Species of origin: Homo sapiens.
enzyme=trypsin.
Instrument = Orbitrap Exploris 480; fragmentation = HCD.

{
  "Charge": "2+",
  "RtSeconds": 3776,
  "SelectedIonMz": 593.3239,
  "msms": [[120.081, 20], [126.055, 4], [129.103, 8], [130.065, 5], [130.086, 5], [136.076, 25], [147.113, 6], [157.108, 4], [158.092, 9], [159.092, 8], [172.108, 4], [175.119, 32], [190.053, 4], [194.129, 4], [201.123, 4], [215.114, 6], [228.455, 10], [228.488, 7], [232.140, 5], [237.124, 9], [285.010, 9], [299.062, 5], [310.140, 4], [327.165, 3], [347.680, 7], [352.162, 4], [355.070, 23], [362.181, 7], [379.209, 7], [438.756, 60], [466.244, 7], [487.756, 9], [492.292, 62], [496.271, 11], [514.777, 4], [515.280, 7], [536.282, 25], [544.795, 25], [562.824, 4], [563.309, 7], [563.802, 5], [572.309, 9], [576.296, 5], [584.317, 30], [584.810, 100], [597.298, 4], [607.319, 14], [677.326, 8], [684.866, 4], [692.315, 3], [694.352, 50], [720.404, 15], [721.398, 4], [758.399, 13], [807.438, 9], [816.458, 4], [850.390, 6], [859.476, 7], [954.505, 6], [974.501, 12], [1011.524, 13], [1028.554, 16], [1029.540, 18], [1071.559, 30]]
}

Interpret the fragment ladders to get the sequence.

Charge 2+ and m/z 593.3239 put the neutral mass of the precursor at 1184.633 Da.

The y-ion series, read from the C-terminus, with a start of 19.018 (water plus a proton):
y1 175.119: +156.101 = R
y2 232.140: +57.021 = G
y3 379.209: +147.069 = F
y4 492.292: +113.083 = L/I
y5 607.319: +115.027 = D
y6 720.404: +113.085 = L/I
From the last y ion up to MH+: 465.24 = residues left unassigned

b ladder, read from the N-terminal end, beginning with a proton (1.007):
b 310.140: +309.133 = residues left unassigned
b 466.244: +156.104 = R
b 694.352: +228.108 = possibly D + L/I, or E + V, or M + P (order not shown)
b 807.438: +113.086 = L/I
b 954.505: +147.067 = F
b 1011.524: +57.019 = G
Beyond the last b ion, up to the whole peptide (MH+, less water): 156.11 = R

So far the sequence reads <309.133>RLDLFGR, with masses in place of the unread parts. L is written for L/I.

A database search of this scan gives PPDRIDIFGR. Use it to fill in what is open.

- PPD: calculated 309.132, observed 309.133
Calculated mass 1184.630 Da; observed 1184.633 Da.

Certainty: very high, 99%
Assigned peaks:
  175.12 y1 +R
  232.14 y2 +G
  379.21 y3 +F
  492.29 y4 +I
  607.32 y5 +D
  720.40 y6 +I
  438.76 y7++ +R
  496.27 y8++ +D
  544.80 y9++ +P
  310.14 b3 +PPD
  466.24 b4 +R
  694.35 b6 +ID
  347.68 b6++
  807.44 b7 +I
  954.51 b8 +F
  1011.52 b9 +G
  157.11 y1-H2O
  158.09 y1-NH3
  215.11 y2-NH3
  362.18 y3-NH3
  859.48 y7-NH3
  974.50 y8-NH3
  487.76 y8-NH3++
  1071.56 y9-NH3
  536.28 y9-NH3++
  677.33 b6-NH3
  584.32 parent-H2O++
  584.81 parent-NH3++
  597.30 internal-PDRID
  120.08 immonium F